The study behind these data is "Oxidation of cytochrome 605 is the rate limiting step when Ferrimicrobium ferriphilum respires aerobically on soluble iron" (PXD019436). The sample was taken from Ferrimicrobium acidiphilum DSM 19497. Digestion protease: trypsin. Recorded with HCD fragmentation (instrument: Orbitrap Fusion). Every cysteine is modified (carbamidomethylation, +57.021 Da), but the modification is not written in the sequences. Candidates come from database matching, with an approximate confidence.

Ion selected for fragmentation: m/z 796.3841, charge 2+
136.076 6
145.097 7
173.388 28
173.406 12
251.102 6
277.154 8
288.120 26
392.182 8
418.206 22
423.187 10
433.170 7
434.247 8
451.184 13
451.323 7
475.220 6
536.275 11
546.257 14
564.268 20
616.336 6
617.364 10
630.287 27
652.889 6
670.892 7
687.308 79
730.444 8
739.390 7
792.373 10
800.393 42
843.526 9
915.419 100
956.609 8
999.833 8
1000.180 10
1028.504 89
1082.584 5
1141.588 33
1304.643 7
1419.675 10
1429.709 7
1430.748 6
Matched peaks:
ion	m/z
y4+	418.206
y6+ +PD	630.287
y7+ +G	687.308
y8+ +L	800.393
y9+ +D	915.419
y10+ +I	1028.504
y11+ +L	1141.588
y12+ +Y	1304.643
y13+ +D	1419.675
b3+ +TAD	288.120
b4+ +Y	451.184
b5+ +L	564.268
b7+ +ID	792.373
y8-NH3++	392.182
b4-H2O+	433.170
b5-H2O+	546.257
a2+	145.097
a4+	423.187
a5+	536.275
int YL	277.154
imm(Y)	136.076
Proposed peptides:
1. TADYLIDLGPDGGER - 99%
Modifications: none; Formula: C68H106N18O26; Calculated mass: 1590.7526 Da; Precursor mass error: +0.7 ppm; Bonds covered: 9 of 14; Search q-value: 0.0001; Species: Ferrimicrobium acidiphilum